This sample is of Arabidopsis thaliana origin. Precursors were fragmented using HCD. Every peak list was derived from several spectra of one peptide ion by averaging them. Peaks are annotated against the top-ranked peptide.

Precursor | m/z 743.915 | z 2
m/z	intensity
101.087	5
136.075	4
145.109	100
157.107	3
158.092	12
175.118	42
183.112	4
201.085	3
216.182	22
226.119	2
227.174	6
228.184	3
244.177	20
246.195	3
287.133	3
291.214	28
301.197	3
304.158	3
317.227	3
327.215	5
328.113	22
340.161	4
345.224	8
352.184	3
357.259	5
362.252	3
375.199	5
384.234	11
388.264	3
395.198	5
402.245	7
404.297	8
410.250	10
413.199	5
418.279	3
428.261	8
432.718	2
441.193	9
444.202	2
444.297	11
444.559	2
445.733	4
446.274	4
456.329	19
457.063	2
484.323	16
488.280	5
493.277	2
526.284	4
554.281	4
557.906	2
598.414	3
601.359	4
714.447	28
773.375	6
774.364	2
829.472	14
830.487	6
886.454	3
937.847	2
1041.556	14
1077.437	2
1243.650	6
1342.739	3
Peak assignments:
y1+: 175.118
y2+: 304.158
y3+: 375.199
y4+: 488.280
y5+: 601.359
y6+: 714.447
y7+: 829.472
y9+: 1041.556
y11+: 1243.650
b1+: 244.177
b2+: 345.224
b3+: 446.274
b6+: 773.375
b7+: 886.454
y1-H2O+: 157.107
y1-NH3+: 158.092
y2-NH3+: 287.133
b2-H2O+: 327.215
b3-H2O+: 428.261
a1+: 216.182
a2+: 317.227
a3+: 418.279
internal PDD: 328.113
internal PDDL: 441.193
internal PDDLL: 554.281
cleaved tag: 145.109
y7+ iso1: 830.487
Candidate peptides:
  (+144.10)-VTTPDDLLLAER | 99%
Modified residues: an iTRAQ 4-plex tag on the N-terminus | Chemical formula: C62[13C]3H111N16[15N]O22 | Explained intensity: 64% | Cleavages seen: 10 of 11 | Protein's organism: Arabidopsis thaliana | Stretches of unproven order: P4-D5